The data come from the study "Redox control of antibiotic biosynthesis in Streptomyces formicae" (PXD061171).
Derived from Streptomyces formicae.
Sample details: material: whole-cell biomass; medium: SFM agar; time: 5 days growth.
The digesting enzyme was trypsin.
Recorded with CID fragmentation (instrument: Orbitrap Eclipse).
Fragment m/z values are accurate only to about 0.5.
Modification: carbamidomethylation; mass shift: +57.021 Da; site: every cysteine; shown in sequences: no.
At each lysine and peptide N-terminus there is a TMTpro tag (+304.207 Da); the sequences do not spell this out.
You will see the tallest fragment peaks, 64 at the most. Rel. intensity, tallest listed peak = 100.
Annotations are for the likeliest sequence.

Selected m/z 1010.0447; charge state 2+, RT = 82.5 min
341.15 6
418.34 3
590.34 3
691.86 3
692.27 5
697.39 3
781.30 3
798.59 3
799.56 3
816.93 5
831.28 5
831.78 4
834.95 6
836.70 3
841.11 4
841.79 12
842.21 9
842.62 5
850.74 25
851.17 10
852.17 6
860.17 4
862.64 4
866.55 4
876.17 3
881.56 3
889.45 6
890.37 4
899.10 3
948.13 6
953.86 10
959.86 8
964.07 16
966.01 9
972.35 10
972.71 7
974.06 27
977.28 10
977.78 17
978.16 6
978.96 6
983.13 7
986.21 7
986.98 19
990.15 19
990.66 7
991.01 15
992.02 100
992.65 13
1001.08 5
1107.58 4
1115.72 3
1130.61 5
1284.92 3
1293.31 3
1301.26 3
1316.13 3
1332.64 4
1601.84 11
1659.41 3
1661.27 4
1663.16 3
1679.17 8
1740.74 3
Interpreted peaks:
972.35 → y9
1130.61 → y11 +AS
1332.64 → y13 +SD
1601.84 → y16 +GPD
418.34 → b1 +L
889.45 → b6
1001.08 → precursor-H2O^2
890.37 → b6+i
Rank 1: LGPDSDASPAVVGFNLR
P(correct): 90%
Lower-ranked matches: nothing close
Mods: only the fixed ones
Chemical formula: C83[13C]7H144N22[15N]2O28
Calculated mass: 2018.0757 Da
Protein: Phospholipid-binding protein (KY5_1697, A0A291Q5F3)
Neutral mass: 2018.075 Da
Residues the ladder does not order: G2-D4, S5-D6, A7-S8, P9-R17